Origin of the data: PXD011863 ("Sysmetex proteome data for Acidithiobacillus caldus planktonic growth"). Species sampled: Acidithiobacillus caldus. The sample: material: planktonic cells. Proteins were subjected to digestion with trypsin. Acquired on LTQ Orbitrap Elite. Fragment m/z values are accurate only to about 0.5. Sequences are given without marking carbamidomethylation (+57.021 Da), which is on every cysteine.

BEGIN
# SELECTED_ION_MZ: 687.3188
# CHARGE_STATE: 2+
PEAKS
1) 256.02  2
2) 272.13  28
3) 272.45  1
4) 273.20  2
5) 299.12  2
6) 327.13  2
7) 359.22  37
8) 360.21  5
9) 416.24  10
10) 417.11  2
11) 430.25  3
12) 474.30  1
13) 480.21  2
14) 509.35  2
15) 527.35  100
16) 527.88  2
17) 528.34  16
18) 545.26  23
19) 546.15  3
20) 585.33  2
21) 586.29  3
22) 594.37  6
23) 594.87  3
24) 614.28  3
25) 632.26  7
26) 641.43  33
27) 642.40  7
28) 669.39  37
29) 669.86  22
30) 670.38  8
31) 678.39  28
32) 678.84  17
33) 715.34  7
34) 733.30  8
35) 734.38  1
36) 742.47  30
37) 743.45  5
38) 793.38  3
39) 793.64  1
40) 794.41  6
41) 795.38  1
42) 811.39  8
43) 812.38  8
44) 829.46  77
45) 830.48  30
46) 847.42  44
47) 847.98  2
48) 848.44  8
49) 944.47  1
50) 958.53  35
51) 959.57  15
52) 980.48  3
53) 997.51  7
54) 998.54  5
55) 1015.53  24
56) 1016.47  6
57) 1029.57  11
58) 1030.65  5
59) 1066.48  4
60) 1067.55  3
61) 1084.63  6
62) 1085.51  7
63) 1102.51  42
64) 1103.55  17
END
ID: ADSAAESTNPASPR (prob. 99%)
Formula: C54H88N18O24
Mass error: +0.8 ppm
Intensity explained: 81%
Bond coverage: 10 of 13
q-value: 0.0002
Source protein: Dihydrolipoamide acetyltransferase component of pyruvate dehydrogenase complex (BAE27_02755, A0A1E7YQM2)
Protein positions: 105-118
Organism: Acidithiobacillus caldus
Observed mass: 1372.623 Da
Order not fixed by the main ion series: A1-D2, S3-A4, P13-R14
Fragment assignments: 272.13 (y2), 327.13 (b4-H2O), 359.22 (y3), 360.21 (y3 isotope), 416.24 (b5), 417.11 (b5 isotope), 430.25 (y4), 509.35 (y5-H2O), 527.35 (y5), 545.26 (b6), 546.15 (b6 isotope), 594.37 (y12++), 614.28 (b7-H2O), 632.26 (b7), 641.43 (y6), 642.40 (y6 isotope), 678.39 (p-H2O++), 715.34 (b8-H2O), 733.30 (b8), 734.38 (b8 isotope), 742.47 (y7), 743.45 (y7 isotope), 811.39 (y8-H2O), 812.38 (y8-NH3), 829.46 (y8), 830.48 (y8 isotope), 847.42 (b9), 944.47 (b10), 958.53 (y9), 959.57 (y9 isotope), 997.51 (b11-H2O), 1015.53 (b11), 1016.47 (b11 isotope), 1029.57 (y10), 1030.65 (y10 isotope), 1084.63 (b12-H2O), 1085.51 (b12-NH3), 1102.51 (b12), 1103.55 (b12 isotope)